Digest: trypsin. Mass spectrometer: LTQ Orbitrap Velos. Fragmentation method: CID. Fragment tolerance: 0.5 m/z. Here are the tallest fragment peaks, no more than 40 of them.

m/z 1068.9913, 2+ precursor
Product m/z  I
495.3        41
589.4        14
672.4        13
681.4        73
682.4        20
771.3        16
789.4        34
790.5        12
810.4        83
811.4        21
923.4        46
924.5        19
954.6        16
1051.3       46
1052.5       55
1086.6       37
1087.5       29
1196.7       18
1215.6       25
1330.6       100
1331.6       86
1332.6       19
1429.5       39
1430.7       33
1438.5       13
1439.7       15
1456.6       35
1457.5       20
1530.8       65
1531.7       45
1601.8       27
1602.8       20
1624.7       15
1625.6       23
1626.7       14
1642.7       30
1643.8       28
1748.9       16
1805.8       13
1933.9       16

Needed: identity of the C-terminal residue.
That is lysine (K).

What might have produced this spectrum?
SETAFATVDEYLEWYQGK [0.99]

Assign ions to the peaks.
[(1330.6, "y10"), (1331.6, "y10 isotope"), (810.4, "y6"), (681.4, "y5"), (1530.8, "y12"), (1051.3, "b10"), (923.4, "y7"), (1531.7, "y12 isotope"), (495.3, "y4"), (1429.5, "y11"), (1086.6, "y8"), (1456.6, "b13"), (789.4, "b8-H2O"), (1430.7, "y11 isotope"), (1642.7, "b14"), (1087.5, "y8 isotope"), (1643.8, "b14 isotope"), (1601.8, "y13"), (1215.6, "y9"), (811.4, "y6 isotope"), (1457.5, "b13 isotope"), (682.4, "y5 isotope"), (1602.8, "y13 isotope"), (924.5, "y7 isotope"), (1933.9, "b16"), (1748.9, "y14"), (1624.7, "b14-H2O"), (589.4, "b6-H2O"), (1805.8, "b15"), (790.5, "b8-H2O isotope")]

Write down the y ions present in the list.
y4, y5, y6, y7, y8, y9, y10, y11, y12, y13 and y14.

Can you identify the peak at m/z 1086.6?
m/z 1086.6 is due to y8, that is, the last 8 residues (YLEWYQGK), charge 1+.

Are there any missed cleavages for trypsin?
It has none.

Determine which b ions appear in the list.
b10, b13, b14, b15 and b16.